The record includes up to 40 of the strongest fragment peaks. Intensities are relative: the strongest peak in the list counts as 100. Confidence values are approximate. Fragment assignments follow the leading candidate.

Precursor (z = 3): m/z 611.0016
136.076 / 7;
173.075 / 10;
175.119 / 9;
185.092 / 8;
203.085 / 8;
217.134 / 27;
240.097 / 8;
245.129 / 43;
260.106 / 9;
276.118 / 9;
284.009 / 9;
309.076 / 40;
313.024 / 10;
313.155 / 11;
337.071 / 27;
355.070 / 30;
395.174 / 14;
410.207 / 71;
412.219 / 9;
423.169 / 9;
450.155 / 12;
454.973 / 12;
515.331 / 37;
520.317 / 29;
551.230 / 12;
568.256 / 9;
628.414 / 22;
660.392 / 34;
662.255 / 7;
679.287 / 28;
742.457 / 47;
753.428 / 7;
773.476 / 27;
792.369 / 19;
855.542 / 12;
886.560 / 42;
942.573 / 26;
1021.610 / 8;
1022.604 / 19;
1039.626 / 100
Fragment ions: y1 +R (175.12), y4 +NLL (515.33), y5 +I (628.41), y6 +N (742.46), y7 +L (855.54), y8 +S (942.57), y9 +P (1039.63), y9^2+ (520.32), b2 +MA (203.09), b3 +G (260.11), b4 +Y (423.17), b5 +Q (551.23), b6 +Q (679.29), b7 +L (792.37), y9-H2O (1021.61), y9-NH3 (1022.60), b6-NH3 (662.26), a4 (395.17), internal PS (185.09), internal PSLN (412.22), imm(Y) (136.08)
Candidate sequences:
#1 MAGYQQLPSLNINLLR	near certain, 99%
Modified residues: none
Elemental formula: C81H135N23O23S
Intensity explained: 50%
Bonds covered: 12 of 15
Protein: Trafficking protein particle complex subunit 11 (TRAPPC11, Q7Z392)
Protein positions: 1084-1099

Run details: The sample was taken from Homo sapiens. Acquired with HCD fragmentation.